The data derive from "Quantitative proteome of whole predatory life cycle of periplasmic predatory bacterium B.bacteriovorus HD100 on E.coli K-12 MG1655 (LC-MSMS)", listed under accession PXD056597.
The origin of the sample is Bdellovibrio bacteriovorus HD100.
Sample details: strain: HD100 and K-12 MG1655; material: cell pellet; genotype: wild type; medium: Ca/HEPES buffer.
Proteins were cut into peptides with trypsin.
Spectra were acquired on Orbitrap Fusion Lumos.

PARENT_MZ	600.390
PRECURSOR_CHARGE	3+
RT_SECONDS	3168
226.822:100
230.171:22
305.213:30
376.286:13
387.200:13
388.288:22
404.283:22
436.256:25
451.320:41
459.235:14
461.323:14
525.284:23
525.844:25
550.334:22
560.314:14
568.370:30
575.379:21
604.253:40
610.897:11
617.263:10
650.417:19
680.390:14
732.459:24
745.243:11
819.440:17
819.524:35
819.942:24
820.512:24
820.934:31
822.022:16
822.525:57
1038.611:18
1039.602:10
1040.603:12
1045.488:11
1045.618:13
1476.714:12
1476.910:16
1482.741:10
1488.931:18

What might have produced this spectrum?
[+304.2071]-K[+304.2071]ALEVAQK[+304.2071] (95%)

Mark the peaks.
- 305.21: intact tag
- 451.32: y1
- 461.32: b3^2
- 525.84: b4^2
- 575.38: b5^2
- 610.90: b6^2
- 650.42: y3
- 732.46: y4-17
- 1045.62: y7-17